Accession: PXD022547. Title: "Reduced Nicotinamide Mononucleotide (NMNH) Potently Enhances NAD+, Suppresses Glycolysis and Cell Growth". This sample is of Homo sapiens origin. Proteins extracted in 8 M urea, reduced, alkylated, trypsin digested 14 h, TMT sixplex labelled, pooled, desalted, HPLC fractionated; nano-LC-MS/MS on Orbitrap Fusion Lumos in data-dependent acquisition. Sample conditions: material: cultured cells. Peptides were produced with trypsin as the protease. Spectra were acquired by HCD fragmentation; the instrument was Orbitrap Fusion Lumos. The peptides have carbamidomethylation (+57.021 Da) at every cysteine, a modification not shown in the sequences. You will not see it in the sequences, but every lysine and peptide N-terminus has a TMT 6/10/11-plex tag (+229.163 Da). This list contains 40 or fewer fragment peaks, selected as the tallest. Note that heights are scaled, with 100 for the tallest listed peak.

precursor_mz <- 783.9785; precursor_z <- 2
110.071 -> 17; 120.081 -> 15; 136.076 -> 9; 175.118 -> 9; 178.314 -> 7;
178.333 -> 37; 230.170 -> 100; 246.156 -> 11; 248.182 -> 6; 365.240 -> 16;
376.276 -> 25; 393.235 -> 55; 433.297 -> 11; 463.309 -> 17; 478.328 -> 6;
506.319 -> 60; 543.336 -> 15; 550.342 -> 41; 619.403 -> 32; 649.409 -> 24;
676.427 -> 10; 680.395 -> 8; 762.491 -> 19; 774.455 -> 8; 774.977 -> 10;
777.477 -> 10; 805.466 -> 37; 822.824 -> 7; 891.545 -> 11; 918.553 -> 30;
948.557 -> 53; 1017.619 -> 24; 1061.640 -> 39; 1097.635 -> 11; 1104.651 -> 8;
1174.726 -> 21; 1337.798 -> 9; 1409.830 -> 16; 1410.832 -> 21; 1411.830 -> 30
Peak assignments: {"376.276": "y1+", "463.309": "y2+", "550.342": "y3+", "649.409": "y4+", "762.491": "y5+", "891.545": "y6+", "948.557": "y7+", "1061.640": "y8+", "1174.726": "y9+", "393.235": "b1+", "506.319": "b2+", "619.403": "b3+", "676.427": "b4+", "805.466": "b5+", "918.553": "b6+", "1017.619": "b7+", "1104.651": "b8+", "365.240": "a1+", "478.328": "a2+", "777.477": "a5+", "774.977": "parent-H2O++", "136.076": "Y immonium", "230.170": "tag ion"}
Assignment: YLIGELVSSK [0.99]
Mods: only the fixed ones
Molecular formula: C67[13C]8H125N13[15N]2O20
Theoretical neutral mass: 1565.9434 Da
Share of listed intensity explained: 73%
Backbone bonds with an ion: 9 of 9
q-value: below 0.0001
Residues whose order the peaks leave open: none